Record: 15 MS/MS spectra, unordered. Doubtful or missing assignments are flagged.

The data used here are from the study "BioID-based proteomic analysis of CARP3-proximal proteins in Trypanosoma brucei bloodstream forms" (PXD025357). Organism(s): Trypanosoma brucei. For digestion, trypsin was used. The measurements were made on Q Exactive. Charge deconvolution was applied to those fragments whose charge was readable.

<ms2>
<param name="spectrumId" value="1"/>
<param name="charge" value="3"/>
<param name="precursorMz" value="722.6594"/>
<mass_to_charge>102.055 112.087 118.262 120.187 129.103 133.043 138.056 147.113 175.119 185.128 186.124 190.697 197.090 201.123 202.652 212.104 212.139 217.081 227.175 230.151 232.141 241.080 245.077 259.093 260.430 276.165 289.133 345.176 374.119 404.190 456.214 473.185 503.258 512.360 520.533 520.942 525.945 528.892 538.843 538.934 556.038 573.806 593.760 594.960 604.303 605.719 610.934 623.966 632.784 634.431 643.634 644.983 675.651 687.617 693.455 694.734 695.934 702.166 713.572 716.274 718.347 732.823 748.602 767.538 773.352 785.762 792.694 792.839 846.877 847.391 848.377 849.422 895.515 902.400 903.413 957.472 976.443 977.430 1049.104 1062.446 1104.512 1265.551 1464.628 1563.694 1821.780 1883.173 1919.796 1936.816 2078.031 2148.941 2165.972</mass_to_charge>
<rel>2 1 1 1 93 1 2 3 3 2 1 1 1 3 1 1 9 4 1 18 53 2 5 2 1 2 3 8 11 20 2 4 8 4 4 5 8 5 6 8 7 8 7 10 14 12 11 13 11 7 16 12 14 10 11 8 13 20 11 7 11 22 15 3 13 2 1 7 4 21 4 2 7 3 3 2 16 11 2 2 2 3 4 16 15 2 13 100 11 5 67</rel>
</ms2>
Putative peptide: unknown

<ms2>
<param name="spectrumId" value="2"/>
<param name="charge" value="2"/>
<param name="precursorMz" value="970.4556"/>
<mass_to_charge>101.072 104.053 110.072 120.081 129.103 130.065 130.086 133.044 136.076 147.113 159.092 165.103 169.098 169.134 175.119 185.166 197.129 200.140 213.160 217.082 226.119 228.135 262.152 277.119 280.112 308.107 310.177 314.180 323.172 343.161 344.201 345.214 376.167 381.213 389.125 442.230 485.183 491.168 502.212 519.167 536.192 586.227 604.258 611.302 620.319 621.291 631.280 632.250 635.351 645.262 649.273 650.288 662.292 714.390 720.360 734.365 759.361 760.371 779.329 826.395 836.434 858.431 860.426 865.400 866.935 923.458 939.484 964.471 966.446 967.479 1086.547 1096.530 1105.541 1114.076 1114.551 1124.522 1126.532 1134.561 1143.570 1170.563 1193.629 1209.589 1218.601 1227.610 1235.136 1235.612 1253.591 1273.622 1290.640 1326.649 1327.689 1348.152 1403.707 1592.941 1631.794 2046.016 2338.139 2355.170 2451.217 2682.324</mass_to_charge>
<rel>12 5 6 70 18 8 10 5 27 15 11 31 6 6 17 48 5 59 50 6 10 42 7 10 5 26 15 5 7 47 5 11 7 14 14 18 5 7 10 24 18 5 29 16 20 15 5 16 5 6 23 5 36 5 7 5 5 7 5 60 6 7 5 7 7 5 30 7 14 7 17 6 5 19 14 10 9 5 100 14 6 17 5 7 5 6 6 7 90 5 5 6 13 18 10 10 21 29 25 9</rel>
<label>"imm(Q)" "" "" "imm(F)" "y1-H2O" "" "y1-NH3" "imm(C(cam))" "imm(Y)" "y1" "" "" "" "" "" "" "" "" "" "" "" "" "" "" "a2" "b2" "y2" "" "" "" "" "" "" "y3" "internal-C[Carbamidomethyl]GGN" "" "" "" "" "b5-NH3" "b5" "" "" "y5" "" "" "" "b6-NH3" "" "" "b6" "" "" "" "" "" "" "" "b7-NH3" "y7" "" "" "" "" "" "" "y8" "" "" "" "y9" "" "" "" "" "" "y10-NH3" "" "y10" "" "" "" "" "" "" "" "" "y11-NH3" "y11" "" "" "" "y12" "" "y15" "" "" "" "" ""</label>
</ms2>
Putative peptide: FC[Carbamidomethyl]GGNIFGFISQTEAYK selected as M+1 (prob. 0.99)
Formula: C89H127N21O26S | Calculated mass: 1937.8982 Da | Explained intensity: 42% | Bonds covered: 11 of 16 | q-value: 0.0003 | Order taken from the database: F1-C2, G3-N5, S11-Q12, T13-E14

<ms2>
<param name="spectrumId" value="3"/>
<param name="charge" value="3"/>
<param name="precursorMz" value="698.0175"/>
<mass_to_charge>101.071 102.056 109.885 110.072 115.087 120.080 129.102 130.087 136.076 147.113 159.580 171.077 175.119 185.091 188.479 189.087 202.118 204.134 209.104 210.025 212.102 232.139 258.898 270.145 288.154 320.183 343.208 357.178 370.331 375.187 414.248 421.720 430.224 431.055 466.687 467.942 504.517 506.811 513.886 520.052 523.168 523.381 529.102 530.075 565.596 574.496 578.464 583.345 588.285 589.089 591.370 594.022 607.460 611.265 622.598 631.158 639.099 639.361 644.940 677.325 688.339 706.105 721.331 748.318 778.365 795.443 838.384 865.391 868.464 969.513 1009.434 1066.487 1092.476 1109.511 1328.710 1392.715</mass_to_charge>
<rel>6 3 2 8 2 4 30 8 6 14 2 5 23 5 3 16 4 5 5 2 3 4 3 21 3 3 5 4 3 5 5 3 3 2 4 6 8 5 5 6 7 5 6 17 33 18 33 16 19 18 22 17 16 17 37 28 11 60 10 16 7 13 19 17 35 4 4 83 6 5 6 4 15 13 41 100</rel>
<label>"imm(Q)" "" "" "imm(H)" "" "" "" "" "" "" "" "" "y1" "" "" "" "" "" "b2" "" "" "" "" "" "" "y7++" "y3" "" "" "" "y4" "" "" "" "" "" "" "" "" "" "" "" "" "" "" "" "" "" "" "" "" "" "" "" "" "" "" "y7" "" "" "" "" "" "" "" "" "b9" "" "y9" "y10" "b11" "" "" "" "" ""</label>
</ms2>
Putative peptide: HAATGNSAQGNLTTQPGAAPAR selected as M+1 (prob. 0.90)
Formula: C85H139N31O31 | Calculated mass: 2090.0253 Da | Explained intensity: 13% | Bonds covered: 9 of 21 | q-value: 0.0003 | Order taken from the database: H1-A2, A3-Q9, G10-N11, T14-Q15, P16-A18, P20-A21

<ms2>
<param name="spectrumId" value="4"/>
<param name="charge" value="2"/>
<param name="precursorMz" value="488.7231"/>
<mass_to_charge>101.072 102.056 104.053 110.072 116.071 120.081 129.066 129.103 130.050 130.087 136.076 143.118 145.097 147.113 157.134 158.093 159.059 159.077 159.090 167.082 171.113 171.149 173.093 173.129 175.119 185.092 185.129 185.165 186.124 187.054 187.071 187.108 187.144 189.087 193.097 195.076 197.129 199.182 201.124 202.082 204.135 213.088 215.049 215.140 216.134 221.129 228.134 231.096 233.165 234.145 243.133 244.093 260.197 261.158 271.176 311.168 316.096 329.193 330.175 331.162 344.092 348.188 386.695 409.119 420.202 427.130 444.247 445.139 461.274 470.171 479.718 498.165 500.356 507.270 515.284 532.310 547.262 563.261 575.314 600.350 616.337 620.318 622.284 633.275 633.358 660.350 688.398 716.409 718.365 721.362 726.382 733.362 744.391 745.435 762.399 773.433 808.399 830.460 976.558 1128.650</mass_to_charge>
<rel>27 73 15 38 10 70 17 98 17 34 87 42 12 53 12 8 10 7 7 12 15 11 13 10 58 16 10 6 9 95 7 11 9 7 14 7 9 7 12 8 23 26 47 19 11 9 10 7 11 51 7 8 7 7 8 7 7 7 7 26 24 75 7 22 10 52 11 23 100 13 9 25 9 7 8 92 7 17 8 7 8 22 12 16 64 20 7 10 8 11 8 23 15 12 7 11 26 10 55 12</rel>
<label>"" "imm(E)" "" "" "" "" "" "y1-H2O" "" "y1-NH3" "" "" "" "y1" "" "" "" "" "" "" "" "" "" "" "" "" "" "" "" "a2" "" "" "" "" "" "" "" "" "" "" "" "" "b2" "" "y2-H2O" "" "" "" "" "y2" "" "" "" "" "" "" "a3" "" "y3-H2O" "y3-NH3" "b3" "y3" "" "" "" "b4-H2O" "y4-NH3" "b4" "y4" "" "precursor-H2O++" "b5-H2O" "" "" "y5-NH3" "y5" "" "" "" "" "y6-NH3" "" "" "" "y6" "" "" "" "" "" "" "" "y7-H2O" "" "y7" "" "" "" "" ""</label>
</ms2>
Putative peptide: C[Pyro-carbamidomethyl]AETALNSK (prob. 0.75)

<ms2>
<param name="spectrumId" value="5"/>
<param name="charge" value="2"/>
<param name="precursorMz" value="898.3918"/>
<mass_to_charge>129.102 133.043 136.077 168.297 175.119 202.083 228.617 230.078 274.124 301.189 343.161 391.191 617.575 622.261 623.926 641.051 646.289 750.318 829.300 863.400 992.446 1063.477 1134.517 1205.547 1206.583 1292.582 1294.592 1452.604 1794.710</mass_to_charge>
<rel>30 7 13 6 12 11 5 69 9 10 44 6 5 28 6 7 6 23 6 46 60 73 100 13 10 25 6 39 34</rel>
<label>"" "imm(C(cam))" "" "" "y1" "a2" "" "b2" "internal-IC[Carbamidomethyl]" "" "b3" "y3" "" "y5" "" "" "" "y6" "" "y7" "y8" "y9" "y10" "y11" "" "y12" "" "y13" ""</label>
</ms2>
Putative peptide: NDIC[Carbamidomethyl]SAAAELQC[Carbamidomethyl]ASER selected as M+1 (prob. 0.99)
Formula: C69H115N23O29S2 | Calculated mass: 1793.7672 Da | Explained intensity: 80% | Bonds covered: 12 of 15 | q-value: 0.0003 | Order taken from the database: N1-D2, C12-A13, S14-E15

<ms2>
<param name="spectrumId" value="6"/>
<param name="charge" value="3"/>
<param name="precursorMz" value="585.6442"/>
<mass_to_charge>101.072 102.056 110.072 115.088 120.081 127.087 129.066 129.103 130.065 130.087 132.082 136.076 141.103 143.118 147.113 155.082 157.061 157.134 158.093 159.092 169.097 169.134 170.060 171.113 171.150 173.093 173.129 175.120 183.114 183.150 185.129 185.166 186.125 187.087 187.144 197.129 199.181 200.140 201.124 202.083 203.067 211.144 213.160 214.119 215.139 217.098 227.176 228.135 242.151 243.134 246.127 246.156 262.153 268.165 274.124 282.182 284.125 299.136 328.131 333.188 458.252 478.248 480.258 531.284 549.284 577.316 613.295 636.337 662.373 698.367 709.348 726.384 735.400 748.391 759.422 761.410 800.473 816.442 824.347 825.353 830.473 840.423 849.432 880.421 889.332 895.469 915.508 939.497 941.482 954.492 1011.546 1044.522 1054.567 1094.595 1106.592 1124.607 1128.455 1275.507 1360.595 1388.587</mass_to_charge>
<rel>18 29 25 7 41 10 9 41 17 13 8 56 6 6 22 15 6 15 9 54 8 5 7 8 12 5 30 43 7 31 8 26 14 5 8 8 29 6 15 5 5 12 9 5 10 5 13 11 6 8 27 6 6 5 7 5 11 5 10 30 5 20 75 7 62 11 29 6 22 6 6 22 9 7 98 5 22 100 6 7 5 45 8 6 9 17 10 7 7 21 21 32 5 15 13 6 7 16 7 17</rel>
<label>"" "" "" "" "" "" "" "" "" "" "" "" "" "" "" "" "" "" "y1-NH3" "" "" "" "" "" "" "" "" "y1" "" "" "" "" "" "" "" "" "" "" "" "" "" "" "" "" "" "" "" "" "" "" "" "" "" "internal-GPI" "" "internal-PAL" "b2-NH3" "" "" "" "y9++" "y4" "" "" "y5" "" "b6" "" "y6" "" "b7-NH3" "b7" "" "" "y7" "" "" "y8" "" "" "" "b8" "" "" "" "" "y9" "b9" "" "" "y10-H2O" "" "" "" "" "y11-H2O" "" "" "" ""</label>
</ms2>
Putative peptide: DK[Carbamidomethyl]SGPALNVGPIATAMR (prob. 0.65) / [Carbamidomethyl]-DKSGPALNVGPIATAMR (prob. 0.05)

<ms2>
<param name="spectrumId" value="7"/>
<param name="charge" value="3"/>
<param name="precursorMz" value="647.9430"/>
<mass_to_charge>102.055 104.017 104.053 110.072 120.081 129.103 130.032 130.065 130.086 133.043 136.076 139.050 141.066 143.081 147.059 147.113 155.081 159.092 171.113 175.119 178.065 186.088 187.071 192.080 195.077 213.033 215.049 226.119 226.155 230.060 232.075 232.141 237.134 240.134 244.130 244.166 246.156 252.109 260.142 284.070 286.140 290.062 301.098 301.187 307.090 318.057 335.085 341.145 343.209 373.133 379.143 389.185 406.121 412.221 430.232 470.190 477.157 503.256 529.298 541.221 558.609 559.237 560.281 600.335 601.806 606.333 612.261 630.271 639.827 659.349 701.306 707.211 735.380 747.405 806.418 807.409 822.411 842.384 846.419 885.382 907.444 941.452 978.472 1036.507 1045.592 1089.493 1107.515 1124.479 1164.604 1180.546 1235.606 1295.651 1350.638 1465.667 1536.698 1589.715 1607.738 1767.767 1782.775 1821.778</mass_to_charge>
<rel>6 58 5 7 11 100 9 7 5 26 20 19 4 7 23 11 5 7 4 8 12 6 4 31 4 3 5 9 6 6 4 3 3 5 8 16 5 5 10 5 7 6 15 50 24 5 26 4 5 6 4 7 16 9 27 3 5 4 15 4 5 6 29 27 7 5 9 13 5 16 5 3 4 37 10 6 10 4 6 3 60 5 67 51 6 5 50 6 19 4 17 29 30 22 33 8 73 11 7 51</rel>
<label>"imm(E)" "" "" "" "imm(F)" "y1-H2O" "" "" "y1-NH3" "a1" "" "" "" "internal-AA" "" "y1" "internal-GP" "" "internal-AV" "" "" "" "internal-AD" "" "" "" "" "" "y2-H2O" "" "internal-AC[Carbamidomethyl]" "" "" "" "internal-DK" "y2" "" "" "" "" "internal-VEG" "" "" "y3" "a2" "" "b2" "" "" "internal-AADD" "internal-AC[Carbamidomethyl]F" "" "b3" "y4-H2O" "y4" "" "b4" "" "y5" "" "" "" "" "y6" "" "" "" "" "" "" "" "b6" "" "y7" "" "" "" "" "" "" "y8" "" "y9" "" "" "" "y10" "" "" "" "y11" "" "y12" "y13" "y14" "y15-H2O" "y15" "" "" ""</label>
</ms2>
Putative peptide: C[Carbamidomethyl]C[Propionamide]AADDKEAC[Carbamidomethyl]FAVEGPK (prob. 0.90)
Formula: C79H124N22O29S3 | Calculated mass: 1940.8067 Da | Precursor mass error: +0.3 ppm | Explained intensity: 55% | Bonds covered: 15 of 16 | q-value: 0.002 | Order taken from the database: C1-C2

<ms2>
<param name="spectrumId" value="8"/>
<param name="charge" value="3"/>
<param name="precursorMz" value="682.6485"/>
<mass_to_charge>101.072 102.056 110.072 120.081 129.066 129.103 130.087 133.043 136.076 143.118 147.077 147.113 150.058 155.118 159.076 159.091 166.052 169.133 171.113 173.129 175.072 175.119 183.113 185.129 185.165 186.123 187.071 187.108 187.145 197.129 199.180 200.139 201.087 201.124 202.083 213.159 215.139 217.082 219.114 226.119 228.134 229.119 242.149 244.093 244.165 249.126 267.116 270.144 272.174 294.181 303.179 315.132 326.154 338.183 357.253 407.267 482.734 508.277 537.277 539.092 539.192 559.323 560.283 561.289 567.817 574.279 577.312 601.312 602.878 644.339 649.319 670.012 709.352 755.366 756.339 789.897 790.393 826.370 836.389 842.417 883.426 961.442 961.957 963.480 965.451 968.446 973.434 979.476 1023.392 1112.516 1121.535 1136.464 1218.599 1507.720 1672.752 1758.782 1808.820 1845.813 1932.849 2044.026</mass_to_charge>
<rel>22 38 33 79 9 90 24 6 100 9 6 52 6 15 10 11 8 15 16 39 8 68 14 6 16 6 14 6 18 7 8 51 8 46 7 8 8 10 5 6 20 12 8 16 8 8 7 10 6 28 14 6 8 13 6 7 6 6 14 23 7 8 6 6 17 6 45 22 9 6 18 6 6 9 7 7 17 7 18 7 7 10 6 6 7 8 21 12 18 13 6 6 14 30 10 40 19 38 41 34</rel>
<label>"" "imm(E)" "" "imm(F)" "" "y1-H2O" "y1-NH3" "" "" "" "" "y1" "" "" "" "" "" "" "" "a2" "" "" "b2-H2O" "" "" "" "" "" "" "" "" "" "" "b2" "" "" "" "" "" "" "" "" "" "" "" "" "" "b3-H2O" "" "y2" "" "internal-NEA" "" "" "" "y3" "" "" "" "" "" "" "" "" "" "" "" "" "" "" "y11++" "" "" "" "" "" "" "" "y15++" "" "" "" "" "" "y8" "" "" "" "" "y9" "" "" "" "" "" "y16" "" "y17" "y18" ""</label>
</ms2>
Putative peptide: LSSSSGDN[Deamidated]GKFDENEALFK (prob. 0.95)
Formula: C87H132N22O35 | Calculated mass: 2044.9225 Da | Precursor mass error: +0.5 ppm | Explained intensity: 35% | Bonds covered: 10 of 18 | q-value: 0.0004 | Order taken from the database: S5-N8, G9-K10, D12-A16

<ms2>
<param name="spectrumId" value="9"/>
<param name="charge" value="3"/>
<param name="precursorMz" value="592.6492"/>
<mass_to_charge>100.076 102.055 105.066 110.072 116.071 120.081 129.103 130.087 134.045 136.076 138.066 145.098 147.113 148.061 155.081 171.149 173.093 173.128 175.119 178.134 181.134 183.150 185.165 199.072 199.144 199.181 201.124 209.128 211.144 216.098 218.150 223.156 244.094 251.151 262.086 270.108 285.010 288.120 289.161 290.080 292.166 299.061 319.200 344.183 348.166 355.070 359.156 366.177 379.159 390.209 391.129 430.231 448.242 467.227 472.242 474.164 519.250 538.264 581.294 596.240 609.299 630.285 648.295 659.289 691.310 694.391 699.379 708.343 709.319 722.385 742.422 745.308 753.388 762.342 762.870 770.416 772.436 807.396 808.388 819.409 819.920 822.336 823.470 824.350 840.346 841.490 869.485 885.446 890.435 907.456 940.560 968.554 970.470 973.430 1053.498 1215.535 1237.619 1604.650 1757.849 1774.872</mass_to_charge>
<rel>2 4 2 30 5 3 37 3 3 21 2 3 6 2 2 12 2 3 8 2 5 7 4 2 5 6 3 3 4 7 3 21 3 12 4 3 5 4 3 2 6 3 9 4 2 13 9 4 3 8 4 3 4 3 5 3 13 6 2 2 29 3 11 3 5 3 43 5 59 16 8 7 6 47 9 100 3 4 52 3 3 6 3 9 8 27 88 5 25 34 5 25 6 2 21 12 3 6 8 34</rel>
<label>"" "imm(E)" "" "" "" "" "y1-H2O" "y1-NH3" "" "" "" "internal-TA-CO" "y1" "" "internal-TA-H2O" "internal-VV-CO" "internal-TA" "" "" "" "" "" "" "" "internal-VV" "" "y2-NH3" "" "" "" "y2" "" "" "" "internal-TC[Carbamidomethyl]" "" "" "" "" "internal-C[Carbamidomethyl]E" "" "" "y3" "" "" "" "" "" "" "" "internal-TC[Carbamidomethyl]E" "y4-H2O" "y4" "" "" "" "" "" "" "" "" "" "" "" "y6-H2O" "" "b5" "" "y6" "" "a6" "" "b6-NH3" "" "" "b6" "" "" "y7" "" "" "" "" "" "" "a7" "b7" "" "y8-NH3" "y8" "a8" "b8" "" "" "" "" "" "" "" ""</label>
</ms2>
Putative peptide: K[Carbamidomethyl]RELDAVVVTC[Carbamidomethyl]ETAK (prob. 0.50) / KRE[Carbamidomethyl]LDAVVVTC[Carbamidomethyl]ETAK (prob. 0.10) / KRELD[Carbamidomethyl]AVVVTC[Carbamidomethyl]ETAK (prob. 0.10)

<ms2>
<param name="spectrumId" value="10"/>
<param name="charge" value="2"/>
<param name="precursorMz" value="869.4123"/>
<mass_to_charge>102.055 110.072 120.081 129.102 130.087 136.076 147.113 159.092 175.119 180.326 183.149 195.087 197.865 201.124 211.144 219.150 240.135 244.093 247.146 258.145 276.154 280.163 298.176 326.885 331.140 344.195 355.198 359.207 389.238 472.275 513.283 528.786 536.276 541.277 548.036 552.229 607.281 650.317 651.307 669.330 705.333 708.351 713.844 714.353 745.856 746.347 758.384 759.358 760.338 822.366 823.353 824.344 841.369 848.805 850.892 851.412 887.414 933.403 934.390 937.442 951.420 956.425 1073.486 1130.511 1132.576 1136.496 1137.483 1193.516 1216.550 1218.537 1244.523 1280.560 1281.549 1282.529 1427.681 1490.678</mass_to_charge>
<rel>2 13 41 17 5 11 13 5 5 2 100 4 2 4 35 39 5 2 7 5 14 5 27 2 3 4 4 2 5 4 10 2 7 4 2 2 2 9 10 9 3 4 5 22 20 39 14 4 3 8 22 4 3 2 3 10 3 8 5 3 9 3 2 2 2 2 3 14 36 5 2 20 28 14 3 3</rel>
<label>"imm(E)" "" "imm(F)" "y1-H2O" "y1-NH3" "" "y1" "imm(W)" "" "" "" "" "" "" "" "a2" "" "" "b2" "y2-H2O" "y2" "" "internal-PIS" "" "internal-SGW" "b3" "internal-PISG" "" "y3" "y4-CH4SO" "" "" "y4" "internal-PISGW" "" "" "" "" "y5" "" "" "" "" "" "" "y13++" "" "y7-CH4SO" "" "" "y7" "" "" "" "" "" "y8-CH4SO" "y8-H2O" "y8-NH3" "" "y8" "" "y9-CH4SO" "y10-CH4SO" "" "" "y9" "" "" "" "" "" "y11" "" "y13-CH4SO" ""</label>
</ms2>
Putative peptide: FVPISGWQGDN[Deamidated]M[Oxidation]IEK (prob. 0.90)
Formula: C78H116N18O25S | Calculated mass: 1736.8080 Da | Precursor mass error: +1.2 ppm | Explained intensity: 45% | Bonds covered: 11 of 14 | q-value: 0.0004 | Order taken from the database: F1-V2, S5-G6, G9-D10

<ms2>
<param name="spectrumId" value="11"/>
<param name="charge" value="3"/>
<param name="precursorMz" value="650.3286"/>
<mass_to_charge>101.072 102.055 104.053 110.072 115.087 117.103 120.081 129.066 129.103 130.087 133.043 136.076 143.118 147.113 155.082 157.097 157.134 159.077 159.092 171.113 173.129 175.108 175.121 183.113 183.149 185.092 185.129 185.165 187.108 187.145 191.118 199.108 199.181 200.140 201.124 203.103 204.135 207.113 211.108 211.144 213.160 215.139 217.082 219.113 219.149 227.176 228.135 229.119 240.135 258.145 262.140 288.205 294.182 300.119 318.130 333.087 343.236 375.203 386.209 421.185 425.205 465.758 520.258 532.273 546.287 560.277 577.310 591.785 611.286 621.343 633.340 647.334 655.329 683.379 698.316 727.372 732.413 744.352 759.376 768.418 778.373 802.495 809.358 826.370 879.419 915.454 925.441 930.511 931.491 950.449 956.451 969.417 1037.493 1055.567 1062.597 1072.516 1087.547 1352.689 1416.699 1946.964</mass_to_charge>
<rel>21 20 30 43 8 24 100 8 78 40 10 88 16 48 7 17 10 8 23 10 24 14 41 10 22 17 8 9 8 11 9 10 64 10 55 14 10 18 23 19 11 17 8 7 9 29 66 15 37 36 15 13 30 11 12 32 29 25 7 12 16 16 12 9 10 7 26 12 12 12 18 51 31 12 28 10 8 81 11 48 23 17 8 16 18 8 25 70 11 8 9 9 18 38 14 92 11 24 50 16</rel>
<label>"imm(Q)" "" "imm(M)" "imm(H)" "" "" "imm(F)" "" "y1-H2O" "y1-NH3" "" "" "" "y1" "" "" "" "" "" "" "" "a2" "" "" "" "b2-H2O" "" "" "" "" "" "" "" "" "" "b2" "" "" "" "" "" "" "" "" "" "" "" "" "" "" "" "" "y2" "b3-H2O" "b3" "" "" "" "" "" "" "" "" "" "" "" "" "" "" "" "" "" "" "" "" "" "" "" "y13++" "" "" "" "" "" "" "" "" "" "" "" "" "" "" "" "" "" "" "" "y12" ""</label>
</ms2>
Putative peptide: TTDITPM[Oxidation]TAHQLVNDFK selected as M+1 (prob. 0.45) / TTDITPMTAH[Oxidation]QLVNDFK selected as M+1 (prob. 0.20)

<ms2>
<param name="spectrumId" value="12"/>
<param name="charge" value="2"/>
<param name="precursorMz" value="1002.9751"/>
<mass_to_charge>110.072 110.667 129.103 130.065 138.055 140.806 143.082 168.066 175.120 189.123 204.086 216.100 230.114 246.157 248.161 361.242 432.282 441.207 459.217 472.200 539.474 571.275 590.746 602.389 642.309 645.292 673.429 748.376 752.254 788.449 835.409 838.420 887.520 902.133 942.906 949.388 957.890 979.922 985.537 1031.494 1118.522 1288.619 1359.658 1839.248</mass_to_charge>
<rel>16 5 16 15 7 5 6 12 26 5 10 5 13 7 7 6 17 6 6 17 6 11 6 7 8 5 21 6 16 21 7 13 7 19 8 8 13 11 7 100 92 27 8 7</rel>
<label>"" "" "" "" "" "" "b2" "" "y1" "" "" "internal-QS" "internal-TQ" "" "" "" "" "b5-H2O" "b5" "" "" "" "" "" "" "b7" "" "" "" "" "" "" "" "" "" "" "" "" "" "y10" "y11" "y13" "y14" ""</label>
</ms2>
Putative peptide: AATQSGEAGLSPSGTGSC[Carbamidomethyl]PIR selected as M+1 (prob. 0.90)
Formula: C80H134N26O32S | Calculated mass: 2002.9378 Da | Explained intensity: 46% | Bonds covered: 7 of 20 | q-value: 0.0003 | Order taken from the database: T3-S5, G6-E7, G9-L10, P12-I20

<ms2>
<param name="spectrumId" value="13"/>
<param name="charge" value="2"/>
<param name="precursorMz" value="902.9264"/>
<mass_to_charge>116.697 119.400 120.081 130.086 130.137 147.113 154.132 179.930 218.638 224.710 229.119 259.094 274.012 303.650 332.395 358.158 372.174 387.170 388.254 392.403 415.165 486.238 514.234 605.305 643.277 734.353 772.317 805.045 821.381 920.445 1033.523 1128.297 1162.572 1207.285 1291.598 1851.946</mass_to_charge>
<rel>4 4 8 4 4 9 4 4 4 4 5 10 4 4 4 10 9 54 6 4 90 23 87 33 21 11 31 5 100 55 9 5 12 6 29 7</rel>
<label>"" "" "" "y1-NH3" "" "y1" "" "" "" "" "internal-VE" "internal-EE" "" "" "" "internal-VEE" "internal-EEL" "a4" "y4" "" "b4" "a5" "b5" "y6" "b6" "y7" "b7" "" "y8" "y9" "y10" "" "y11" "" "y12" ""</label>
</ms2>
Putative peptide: C[Pyro-carbamidomethyl]TGLVEELVSEGC[Carbamidomethyl]AAVK (prob. 0.70)

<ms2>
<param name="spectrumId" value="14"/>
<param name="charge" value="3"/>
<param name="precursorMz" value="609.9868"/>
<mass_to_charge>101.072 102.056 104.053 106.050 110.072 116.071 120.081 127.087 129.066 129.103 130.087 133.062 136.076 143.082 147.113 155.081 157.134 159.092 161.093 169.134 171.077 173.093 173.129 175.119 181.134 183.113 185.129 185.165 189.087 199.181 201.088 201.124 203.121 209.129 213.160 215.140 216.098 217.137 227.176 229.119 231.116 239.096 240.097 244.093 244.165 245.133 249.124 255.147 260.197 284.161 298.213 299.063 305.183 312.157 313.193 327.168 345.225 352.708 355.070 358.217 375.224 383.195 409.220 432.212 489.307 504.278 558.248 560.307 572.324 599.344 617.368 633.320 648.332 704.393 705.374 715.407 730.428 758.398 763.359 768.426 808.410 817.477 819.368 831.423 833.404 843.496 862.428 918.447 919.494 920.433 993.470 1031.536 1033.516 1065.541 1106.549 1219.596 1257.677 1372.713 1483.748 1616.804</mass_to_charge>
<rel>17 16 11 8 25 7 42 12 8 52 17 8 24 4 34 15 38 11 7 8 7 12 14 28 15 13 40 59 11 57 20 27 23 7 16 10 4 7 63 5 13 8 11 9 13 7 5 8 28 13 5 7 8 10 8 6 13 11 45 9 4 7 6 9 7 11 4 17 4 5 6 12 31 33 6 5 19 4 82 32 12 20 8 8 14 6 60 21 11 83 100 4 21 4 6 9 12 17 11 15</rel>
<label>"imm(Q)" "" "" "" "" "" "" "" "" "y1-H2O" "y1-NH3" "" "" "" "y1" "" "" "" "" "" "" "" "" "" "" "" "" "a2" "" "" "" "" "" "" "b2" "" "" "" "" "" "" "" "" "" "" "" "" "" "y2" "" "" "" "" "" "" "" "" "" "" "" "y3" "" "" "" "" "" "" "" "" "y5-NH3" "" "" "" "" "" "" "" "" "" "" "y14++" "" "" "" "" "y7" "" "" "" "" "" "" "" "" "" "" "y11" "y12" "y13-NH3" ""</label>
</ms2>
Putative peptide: VLDQN[Deamidated]GDNKLNQLDLK (prob. 0.85)
Formula: C77H130N22O29 | Calculated mass: 1826.9374 Da | Precursor mass error: +0.6 ppm | Explained intensity: 16% | Bonds covered: 7 of 15 | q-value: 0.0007 | Order taken from the database: V1-L2, D3-Q4, G6-K9, L10-L13

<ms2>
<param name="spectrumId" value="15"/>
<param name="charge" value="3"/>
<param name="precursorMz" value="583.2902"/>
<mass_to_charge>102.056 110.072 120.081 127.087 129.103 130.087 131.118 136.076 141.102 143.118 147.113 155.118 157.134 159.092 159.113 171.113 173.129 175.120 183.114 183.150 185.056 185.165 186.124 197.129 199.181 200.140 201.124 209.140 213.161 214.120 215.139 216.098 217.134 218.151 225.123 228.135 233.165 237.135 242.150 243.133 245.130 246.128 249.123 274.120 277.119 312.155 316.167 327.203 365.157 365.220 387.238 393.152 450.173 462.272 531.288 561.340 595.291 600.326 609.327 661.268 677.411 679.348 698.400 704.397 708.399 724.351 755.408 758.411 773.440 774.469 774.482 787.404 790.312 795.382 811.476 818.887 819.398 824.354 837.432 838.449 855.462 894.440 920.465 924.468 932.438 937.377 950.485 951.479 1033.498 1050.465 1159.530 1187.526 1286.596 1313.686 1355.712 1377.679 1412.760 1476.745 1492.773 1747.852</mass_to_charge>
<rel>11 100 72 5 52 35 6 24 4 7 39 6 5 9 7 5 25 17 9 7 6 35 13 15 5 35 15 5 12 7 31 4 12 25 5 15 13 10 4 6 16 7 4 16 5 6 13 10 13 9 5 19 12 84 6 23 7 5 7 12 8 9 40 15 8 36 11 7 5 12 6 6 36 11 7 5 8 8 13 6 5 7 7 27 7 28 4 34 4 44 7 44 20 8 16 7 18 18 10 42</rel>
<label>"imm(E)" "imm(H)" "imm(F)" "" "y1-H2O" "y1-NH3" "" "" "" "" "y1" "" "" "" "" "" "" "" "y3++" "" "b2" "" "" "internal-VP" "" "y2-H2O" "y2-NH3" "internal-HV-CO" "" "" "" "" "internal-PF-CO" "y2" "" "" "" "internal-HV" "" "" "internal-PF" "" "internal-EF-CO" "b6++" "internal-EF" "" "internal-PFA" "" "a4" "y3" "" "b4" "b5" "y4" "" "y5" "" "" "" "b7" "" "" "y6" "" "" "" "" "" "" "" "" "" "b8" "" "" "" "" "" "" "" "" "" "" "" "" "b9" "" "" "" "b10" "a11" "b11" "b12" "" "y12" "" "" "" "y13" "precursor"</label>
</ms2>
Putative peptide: SN[Ammonia-loss]AHGPNEFLHVPFAK (prob. 0.70)